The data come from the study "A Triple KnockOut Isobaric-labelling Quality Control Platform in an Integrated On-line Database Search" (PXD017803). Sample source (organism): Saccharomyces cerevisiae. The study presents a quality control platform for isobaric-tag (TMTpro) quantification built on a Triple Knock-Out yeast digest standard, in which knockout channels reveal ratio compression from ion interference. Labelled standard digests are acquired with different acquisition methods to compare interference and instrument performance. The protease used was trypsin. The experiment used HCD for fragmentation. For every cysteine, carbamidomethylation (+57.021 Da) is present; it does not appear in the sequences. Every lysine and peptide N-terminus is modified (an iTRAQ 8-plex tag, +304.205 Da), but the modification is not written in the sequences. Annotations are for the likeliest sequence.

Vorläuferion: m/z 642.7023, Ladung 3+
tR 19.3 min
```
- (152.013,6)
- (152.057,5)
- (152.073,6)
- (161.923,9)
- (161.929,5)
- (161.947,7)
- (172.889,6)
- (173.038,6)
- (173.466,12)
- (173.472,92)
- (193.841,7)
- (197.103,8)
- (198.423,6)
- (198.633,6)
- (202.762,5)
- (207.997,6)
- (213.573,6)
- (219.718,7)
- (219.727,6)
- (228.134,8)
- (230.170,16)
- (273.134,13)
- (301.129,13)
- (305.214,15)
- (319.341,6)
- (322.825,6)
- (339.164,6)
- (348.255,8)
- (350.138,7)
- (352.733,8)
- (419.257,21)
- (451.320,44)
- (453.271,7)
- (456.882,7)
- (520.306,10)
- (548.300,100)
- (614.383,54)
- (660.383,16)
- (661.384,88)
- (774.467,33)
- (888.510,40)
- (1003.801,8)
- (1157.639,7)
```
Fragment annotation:
y1 +K	451.32
y2 +Y	614.38
b1 +N	419.26
b2 +E	548.30
b3 +L	661.38
b4 +I	774.47
b5 +N	888.51
a2	520.31
internal-IN	228.13
internal-HY-CO	273.13
internal-HY	301.13
tag ion	305.21
ID: NELINLSSHYK (99%)
PTMs: only the fixed ones | Bonds covered: 7 of 10 | Species: Saccharomyces cerevisiae | Order taken from the database: L6-H9